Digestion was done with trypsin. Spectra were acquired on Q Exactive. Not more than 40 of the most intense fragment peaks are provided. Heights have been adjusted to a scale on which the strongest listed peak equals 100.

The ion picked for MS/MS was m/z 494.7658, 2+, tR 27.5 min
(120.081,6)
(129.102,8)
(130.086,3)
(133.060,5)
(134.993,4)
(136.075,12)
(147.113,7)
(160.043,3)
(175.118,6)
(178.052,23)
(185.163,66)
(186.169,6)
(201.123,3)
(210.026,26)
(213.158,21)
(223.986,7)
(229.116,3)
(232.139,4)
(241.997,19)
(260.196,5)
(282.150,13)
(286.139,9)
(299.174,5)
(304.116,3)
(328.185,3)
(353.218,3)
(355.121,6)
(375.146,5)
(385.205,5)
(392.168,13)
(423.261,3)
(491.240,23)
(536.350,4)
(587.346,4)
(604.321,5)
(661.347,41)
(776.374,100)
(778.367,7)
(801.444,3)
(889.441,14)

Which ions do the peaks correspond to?
y7	776.374
a2	185.163
y6	661.347
y4	491.240
b2	213.158
y8	889.441
y3	392.168
internal LDG	286.139
y1	175.118
b4	385.205
y3-17	375.146
y5	604.321
y2	232.139
b3	328.185
internal LD	229.116
internal LD-28	201.123

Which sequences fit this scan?
#1 VLDGLVC[+57.0215]GR	confident

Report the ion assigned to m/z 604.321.
That peak, m/z 604.321, is y5: the last 5 residues (LVCGR), charge 1+.